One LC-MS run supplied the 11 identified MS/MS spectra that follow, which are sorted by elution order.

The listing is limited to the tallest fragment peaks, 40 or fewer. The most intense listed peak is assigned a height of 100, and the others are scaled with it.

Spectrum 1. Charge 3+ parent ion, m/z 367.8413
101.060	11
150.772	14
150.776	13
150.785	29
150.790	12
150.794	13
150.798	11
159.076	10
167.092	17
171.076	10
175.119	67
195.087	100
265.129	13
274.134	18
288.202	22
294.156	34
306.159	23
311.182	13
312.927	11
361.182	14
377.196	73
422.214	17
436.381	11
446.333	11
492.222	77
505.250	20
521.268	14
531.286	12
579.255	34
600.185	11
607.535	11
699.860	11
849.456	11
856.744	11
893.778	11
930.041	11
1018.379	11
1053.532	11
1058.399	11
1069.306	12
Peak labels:
- 167.092: a2+
- 175.119: y1+
- 195.087: b2+
- 294.156: b3+
- 306.159: y2+
- 377.196: y3+
- 422.214: b4+
- 492.222: y4+
- 505.250: b5-H2O+
- 579.255: y5+
Peptide call: GHVQTSDAMR (secure)
Modifications: none | Bonds covered: 8 of 9 | From protein: Acetyl-coenzyme A synthetase (CHLRE_07g353450v5, A8JFR9) | Species: Chlamydomonas reinhardtii

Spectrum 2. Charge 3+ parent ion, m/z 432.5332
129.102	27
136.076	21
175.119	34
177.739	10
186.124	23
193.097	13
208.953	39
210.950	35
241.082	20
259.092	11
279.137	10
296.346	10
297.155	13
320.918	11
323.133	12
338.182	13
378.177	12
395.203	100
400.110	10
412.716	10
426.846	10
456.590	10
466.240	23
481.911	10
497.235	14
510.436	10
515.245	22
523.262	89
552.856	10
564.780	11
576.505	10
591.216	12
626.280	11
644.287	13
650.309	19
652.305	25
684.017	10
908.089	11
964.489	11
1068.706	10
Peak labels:
- 136.076: Imm-Y
- 175.119: y1+
- 186.124: b2+
- 241.082: int EE-H2O
- 259.092: int EE
- 297.155: b3-H2O+
- 338.182: y2+
- 378.177: y3-NH3+
- 395.203: y3+
- 466.240: y4+
- 497.235: b5-H2O+
- 515.245: b5+
- 523.262: y5+
- 626.280: b6-H2O+
- 644.287: b6+
- 652.305: y6+
Peptide call: GKEEAEEGAGYR (secure)
Modifications: none | Bonds covered: 8 of 11 | From protein: SET domain-containing protein (CHLRE_09g393728v5, A0A2K3DEE8) | Species: Chlamydomonas reinhardtii

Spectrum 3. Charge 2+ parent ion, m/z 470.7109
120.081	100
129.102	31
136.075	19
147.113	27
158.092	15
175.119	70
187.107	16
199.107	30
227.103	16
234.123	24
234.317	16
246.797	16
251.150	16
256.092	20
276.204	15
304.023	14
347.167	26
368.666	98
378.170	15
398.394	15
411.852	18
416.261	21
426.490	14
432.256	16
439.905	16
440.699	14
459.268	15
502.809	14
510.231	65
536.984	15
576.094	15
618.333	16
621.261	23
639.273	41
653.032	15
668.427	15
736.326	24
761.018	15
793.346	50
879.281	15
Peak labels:
- 120.081: Imm-F
- 136.075: Imm-Y
- 158.092: y1-NH3+
- 175.119: y1+
- 199.107: int PE-CO
- 227.103: int PE
- 347.167: y3+
- 368.666: y6++
- 510.231: y4+
- 621.261: y5-H2O+
- 639.273: y5+
- 736.326: y6+
- 793.346: y7+
Peptide call: FGPEYGDR (secure)
Modifications: none | Bonds covered: 6 of 7 | From protein: RRM domain-containing protein (CHLRE_12g494550v5, A0A2K3D1S7) | Species: Chlamydomonas reinhardtii

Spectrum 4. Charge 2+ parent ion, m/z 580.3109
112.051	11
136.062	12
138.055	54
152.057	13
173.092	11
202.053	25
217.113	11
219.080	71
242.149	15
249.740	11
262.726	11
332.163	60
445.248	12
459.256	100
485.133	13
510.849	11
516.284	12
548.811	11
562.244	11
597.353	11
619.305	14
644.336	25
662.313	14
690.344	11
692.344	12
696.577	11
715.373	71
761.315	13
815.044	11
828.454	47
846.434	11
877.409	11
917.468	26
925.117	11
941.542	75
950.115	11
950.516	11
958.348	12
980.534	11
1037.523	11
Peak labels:
- 219.080: b2+
- 242.149: int LAG
- 332.163: b3+
- 445.248: b4+
- 459.256: y5+
- 516.284: b5+
- 644.336: y7+
- 715.373: y8+
- 828.454: y9+
- 941.542: y10+
Peptide call: AM(+15.99)LLAGQPGTGK (probable)
Modifications: oxidation on M2 | Bonds covered: 5 of 11 | From protein: RuvB-like helicase (CHLRE_10g442700v5, A8II71) | Species: Chlamydomonas reinhardtii

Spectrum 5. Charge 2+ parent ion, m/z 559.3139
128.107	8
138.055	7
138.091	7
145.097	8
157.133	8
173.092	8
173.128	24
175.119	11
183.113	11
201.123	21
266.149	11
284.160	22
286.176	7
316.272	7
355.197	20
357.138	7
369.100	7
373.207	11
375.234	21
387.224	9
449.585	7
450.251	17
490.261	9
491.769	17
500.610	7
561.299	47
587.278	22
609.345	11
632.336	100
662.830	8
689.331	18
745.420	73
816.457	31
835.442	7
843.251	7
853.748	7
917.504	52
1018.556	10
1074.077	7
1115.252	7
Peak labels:
- 145.097: int TA-CO
- 173.092: int TA
- 173.128: a2+
- 175.119: y1+
- 183.113: b2-H2O+
- 201.123: b2+
- 284.160: b3-H2O+
- 286.176: int TAL
- 355.197: b4-H2O+
- 373.207: b4+
- 375.234: y3+
- 387.224: int TTAL
- 450.251: y9-H2O++
- 490.261: y4+
- 561.299: y5+
- 632.336: y6+
- 745.420: y7+
- 816.457: y8+
- 917.504: y9+
- 1018.556: y10+
Peptide call: VTTALAADSIR (secure)
Modifications: none | Bonds covered: 9 of 10 | From protein: Uncharacterized protein (CHLRE_16g665300v5, A8JF86) | Species: Chlamydomonas reinhardtii

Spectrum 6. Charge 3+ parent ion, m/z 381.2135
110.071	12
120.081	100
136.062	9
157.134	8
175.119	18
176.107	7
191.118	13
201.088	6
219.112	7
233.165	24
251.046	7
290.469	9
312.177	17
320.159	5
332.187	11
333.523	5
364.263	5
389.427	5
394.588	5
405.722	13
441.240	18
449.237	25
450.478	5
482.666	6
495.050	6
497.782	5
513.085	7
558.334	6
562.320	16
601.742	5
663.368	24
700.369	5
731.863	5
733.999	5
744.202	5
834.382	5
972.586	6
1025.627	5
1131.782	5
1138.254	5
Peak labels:
- 110.071: Imm-H
- 120.081: Imm-F
- 175.119: y1+
- 191.118: int AF-CO
- 219.112: int AF
- 233.165: a2+
- 312.177: y2+
- 320.159: int AFT
- 332.187: y5++
- 405.722: y6++
- 441.240: y7++
- 449.237: y3+
- 497.782: y8++
- 562.320: y4+
- 663.368: y5+
Peptide call: FLAFTLHHR (secure)
Modifications: none | Bonds covered: 8 of 8 | From protein: isoamylase (CHLRE_03g207713v5, A0A2K3DZS6) | Species: Chlamydomonas reinhardtii

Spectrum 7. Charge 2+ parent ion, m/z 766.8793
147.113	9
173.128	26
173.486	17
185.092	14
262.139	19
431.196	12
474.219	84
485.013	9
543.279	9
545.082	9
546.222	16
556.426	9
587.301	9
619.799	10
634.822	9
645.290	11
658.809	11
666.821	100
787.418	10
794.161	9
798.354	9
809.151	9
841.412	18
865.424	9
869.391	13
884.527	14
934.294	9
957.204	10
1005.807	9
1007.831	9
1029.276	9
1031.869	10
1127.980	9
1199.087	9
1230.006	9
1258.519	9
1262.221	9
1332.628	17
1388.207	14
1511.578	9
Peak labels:
- 147.113: y1+
- 173.128: a2+
- 185.092: int PS
- 262.139: y2+
- 431.196: int PSM(+15.99)V
- 474.219: y4+
- 546.222: int PSM(+15.99)VD
- 587.301: y5+
- 634.822: y12-CH4SO++
- 645.290: int PSM(+15.99)VDV
- 666.821: y12++
- 787.418: y7+
- 1332.628: y12+
Peptide call: SLPSM(+15.99)VDVTIPDDK (probable)
Modifications: oxidation on M5 | Bonds covered: 6 of 13 | From protein: Serine/threonine-protein phosphatase 5 (CHLRE_07g326800v5, A8IHM8) | Species: Chlamydomonas reinhardtii

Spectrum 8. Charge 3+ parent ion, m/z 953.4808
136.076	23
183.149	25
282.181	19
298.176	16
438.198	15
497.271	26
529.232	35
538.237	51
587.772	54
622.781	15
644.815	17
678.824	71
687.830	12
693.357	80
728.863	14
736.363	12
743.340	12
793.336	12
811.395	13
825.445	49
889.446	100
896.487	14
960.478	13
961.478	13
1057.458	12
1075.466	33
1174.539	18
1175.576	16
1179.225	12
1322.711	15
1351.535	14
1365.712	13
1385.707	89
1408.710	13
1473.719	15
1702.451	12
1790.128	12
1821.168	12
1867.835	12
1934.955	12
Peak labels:
- 136.076: Imm-Y
- 298.176: int PIS
- 497.271: int PISQA
- 529.232: b10-H2O++
- 538.237: b10++
- 587.772: b11++
- 678.824: b13-H2O++
- 687.830: b13++
- 693.357: y14++
- 793.336: b7+
- 825.445: y9-CH4SO+
- 889.446: y9+
- 896.487: y10-CH4SO+
- 960.478: y10+
- 961.478: y10+ M+1
- 1057.458: b10-H2O+
- 1075.466: b10+
- 1174.539: b11+
- 1175.576: y12+
- 1385.707: y14+
- 1473.719: b14+
Peptide call: EAYGEKDPNAVISVPISQAPAGLEAGM(+15.99)K (probable)
Modifications: oxidation on M27 | Bonds covered: 8 of 27 | From protein: peptidylprolyl isomerase (CHLRE_01g012150v5, A0A2K3E5I4) | Species: Chlamydomonas reinhardtii

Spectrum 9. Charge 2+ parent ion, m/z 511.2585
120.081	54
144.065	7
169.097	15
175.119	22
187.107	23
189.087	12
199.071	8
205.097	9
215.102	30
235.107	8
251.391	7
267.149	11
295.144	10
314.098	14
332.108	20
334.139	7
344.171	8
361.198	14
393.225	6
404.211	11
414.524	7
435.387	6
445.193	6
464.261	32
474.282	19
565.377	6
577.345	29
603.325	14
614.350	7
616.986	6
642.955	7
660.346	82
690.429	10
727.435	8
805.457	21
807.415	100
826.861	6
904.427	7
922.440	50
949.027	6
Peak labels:
- 120.081: Imm-F
- 175.119: y1+
- 187.107: a2+
- 205.097: int FG
- 215.102: b2+
- 334.139: int FGE
- 344.171: y2-NH3+
- 361.198: y2+
- 404.211: y6++
- 474.282: y3+
- 603.325: y4+
- 660.346: y5+
- 807.415: y6+
- 904.427: y7-H2O+
- 922.440: y7+
Peptide call: VDFGELWR (secure)
Modifications: none | Bonds covered: 7 of 7 | From protein: MPN domain-containing protein (CHLRE_03g176651v5, A0A2K3DXF9) | Species: Chlamydomonas reinhardtii

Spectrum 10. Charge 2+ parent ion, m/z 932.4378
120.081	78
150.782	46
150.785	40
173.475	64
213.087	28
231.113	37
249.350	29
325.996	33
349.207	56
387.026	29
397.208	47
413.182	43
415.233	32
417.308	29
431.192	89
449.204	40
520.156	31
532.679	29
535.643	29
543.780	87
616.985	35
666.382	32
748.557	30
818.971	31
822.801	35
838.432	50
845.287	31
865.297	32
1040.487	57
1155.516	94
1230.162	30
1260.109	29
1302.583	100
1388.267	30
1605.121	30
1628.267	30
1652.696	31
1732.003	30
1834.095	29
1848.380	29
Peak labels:
- 120.081: Imm-F
- 349.207: y3+
- 431.192: b4-H2O+
- 449.204: b4+
- 666.382: y6+
- 838.432: y8+
- 1040.487: y10+
- 1155.516: y11+
- 1302.583: y12+
Peptide call: EAFTLFDSDGDGFITTK (probable)
Modifications: none | Bonds covered: 7 of 16 | From protein: EF-hand domain-containing protein (CHLRE_03g150300v5, A8J2Q0) | Species: Chlamydomonas reinhardtii

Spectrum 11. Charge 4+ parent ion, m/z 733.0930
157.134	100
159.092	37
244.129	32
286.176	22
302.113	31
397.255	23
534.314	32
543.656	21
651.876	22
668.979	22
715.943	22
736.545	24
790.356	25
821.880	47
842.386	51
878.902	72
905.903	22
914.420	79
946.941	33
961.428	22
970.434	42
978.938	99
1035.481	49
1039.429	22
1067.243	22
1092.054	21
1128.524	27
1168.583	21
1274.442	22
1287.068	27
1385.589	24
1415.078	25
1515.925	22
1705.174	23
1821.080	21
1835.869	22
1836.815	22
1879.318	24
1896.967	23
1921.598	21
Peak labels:
- 157.134: a2+
- 159.092: Imm-W
- 244.129: int TAA
- 286.176: b3+
- 302.113: int DW
- 397.255: y3+
- 534.314: y4+
- 821.880: y13++
- 842.386: b8-H2O+
- 878.902: y14++
- 905.903: y15-NH3++
- 914.420: y15++
- 946.941: y16-CH4SO++
- 970.434: y16-NH3++
- 978.938: y16++
- 1035.481: y17++
- 1128.524: y18++
- 1287.068: y21++
Peptide call: ALTAAMDWLEANQM(+15.99)AEVEEFEHHLK (probable)
Modifications: oxidation on M14 | Bonds covered: 10 of 24

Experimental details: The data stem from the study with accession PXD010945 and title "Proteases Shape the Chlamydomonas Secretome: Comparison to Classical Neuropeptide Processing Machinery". Sample species: Chlamydomonas reinhardtii. Sample conditions: material: soluble secretome of mating gametes; extract: SDS-PAGE gel slice, tryptic digest. The digestion used trypsin. Instrument of acquisition: Orbitrap Fusion.